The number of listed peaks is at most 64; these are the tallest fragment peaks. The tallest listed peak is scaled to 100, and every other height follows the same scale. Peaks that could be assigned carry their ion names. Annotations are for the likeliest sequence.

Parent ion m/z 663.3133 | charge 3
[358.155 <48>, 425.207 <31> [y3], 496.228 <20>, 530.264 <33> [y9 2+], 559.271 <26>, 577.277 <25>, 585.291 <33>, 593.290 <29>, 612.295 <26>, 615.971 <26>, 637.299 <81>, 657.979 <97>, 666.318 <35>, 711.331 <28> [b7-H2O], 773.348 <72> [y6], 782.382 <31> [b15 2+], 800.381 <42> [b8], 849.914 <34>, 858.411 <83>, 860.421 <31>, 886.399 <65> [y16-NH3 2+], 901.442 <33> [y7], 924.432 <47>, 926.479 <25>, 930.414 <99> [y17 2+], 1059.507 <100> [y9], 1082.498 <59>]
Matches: {"KAEAEEAAESAKNYAYDK": "high, 90%"}
Modified residues: none; Formula: C85H130N22O33; Calculated monoisotopic mass: 1986.9171 Da; Error: +0.5 ppm; Bonds covered: 6 of 17; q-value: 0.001; Measured neutral mass: 1986.918 Da

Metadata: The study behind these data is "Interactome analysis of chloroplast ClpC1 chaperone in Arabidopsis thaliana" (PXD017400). Sample: Arabidopsis thaliana. In vivo substrate trapping of the chloroplast chaperone CLPC1 in Arabidopsis thaliana. Rosette leaf extracts from plants expressing STREPII-tagged CLPC1 wild type or a Walker B trap mutant were affinity purified and analysed by gel-slice LC-MS/MS to find enriched interactors. Experimental condition: material: rosette leaf, StrepTactin affinity eluate. Enzyme used for proteolysis: trypsin. The mass spectrometer used for acquisition was Q Exactive.